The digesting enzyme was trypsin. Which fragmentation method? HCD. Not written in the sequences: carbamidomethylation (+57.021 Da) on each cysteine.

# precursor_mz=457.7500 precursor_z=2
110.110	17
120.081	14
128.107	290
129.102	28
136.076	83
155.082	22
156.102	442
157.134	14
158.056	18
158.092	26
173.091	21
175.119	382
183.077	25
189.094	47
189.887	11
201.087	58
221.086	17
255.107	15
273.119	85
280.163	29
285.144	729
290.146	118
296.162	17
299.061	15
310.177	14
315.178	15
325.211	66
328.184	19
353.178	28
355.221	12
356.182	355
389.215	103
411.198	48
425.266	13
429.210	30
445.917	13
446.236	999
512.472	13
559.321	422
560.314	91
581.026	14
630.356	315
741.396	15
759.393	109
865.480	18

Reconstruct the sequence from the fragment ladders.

Precursor m/z 457.7500 at 2+ works out to 913.485 Da neutral mass.

y series, read from the C-terminus, starting from water plus a proton (19.018):
y1 175.119: +156.101 = R
y2 290.146: +115.027 = D
y3 389.215: +99.069 = V
y4 446.236: +57.021 = G
y5 559.321: +113.085 = L/I
y6 630.356: +71.035 = A
y7 759.393: +129.037 = E
Step from the last y ion to MH+: 155.10 = L/I with the terminal +42.01

b series from the N-terminal end, starting value H+ (1.007):
b1 156.102: +155.095 = L/I with the terminal +42.01
b2 285.144: +129.042 = E
b3 356.182: +71.038 = A

The peptide assignment is (ac)-LEALGVDR, for which the calculated mass is 913.487 Da. Telling L from I takes more than these masses.

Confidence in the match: almost certain, 99%
Explained peaks: {"175.119": "y1 +R", "290.146": "y2 +D", "389.215": "y3 +V", "446.236": "y4 +G", "559.321": "y5 +L", "280.163": "y5++", "630.356": "y6 +A", "759.393": "y7 +E", "156.102": "b1 +(ac)-L", "285.144": "b2 +E", "356.182": "b3 +A", "158.092": "y1-NH3", "273.119": "y2-NH3", "429.210": "y4-NH3", "741.396": "y7-H2O", "128.107": "a1", "328.184": "a3", "173.091": "internal EA-CO", "183.077": "internal EA-H2O", "201.087": "internal EA"}